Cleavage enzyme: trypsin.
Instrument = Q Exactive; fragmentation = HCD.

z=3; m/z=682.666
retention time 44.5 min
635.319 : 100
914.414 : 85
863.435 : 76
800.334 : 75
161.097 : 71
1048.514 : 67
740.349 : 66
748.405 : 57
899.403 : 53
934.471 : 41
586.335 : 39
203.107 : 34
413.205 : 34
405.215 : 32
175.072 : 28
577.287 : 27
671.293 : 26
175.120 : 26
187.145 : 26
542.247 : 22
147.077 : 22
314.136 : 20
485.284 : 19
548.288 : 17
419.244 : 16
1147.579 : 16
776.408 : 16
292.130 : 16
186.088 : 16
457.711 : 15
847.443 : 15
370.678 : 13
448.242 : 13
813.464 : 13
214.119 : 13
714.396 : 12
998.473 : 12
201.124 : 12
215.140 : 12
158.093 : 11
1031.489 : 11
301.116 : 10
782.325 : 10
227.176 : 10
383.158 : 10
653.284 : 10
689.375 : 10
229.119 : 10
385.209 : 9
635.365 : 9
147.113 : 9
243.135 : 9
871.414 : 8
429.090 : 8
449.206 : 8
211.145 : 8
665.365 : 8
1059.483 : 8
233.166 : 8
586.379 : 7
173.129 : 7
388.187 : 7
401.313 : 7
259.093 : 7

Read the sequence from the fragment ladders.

Given a precursor m/z of 682.666 and a charge of 3+, the neutral mass equals 2044.976 Da.

y ions: C-terminus first, starting mass water plus a proton (19.018):
y1 175.120: +156.102 = R
y3 419.244: +244.124 = perhaps F + P, or L/I + M (order unknown)
y4 548.288: +129.044 = E
y5 635.319: +87.031 = S
y6 748.405: +113.086 = L/I
y7 863.435: +115.030 = D
y8 934.471: +71.036 = A
y9 1048.514: +114.043 = N
y10 1147.579: +99.065 = V
How far from the last y ion to MH+? 898.40 = residues left unassigned

We read the b series from the N-terminus, starting from a proton (1.007):
b 314.136: +313.129 = residues left unassigned
b 413.205: +99.069 = V
b 542.247: +129.042 = E
b 671.293: +129.046 = E
b 800.334: +129.041 = E
b 899.403: +99.069 = V
b 998.473: +99.070 = V

Sequence with mass gaps: {313.129}VEEEVVNADLSE{244.124}R. L stands for leucine or isoleucine, which have the same mass.

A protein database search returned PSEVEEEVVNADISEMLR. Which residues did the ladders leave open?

The gap of 313.129 is PSE, calculated 313.127.
The gap of 244.124 is ML, calculated 244.125.
The whole peptide comes to 2044.962 Da, against 2044.976 measured.

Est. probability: 99%
Peak assignments: 175.120 -> y1 | 419.244 -> y3 | 548.288 -> y4 | 635.319 -> y5 | 748.405 -> y6 | 863.435 -> y7 | 934.471 -> y8 | 1048.514 -> y9 | 1147.579 -> y10 | 314.136 -> b3 | 413.205 -> b4 | 542.247 -> b5 | 671.293 -> b6 | 800.334 -> b7 | 899.403 -> b8 | 998.473 -> b9 | 158.093 -> y1-NH3 | 1031.489 -> y9-NH3 | 653.284 -> b6-H2O | 782.325 -> b7-H2O | 385.209 -> a4 | 173.129 -> internal IS-CO | 186.088 -> internal NA | 201.124 -> internal IS | 214.119 -> internal VN | 229.119 -> internal EV | 259.093 -> internal EE | 301.116 -> internal NAD